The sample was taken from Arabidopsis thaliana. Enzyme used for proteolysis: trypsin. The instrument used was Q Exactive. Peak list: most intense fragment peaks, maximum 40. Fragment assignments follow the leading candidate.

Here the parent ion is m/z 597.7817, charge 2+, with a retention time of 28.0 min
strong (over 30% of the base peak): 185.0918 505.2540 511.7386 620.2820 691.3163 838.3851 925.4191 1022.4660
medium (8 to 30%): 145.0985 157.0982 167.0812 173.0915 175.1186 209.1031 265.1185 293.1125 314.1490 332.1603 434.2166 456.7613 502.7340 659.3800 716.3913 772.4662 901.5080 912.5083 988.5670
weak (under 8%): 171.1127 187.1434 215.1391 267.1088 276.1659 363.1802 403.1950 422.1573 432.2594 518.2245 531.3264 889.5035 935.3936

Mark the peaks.
175.1186: y1; 363.1802: y3; 434.2166: y4; 505.2540: y5; 620.2820: y6; 691.3163: y7; 838.3851: y8; 925.4191: y9; 1022.4660: y10; 511.7386: y10++; 173.0915: b2; 502.7340: y10-H2O++; 145.0985: a2; 157.0982: int. PS-CO; 167.0812: int. PS-H2O; 185.0918: int. PS; 314.1490: int. PSF-H2O; 332.1603: int. PSF; 403.1950: int. APSF; 518.2245: int. PSFAD

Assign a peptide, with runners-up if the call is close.
TAPSFADAAMGR
Certainty: firm

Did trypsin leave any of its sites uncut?
Zero.

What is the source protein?
GLABRA2 expression modulator (GEM, Q8S8F8), residues 149 to 160 (other genes whose proteins hold it: 4).

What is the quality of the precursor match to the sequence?
The m/z calculates to 597.7822, so the error is -0.9 ppm.

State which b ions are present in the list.
b2.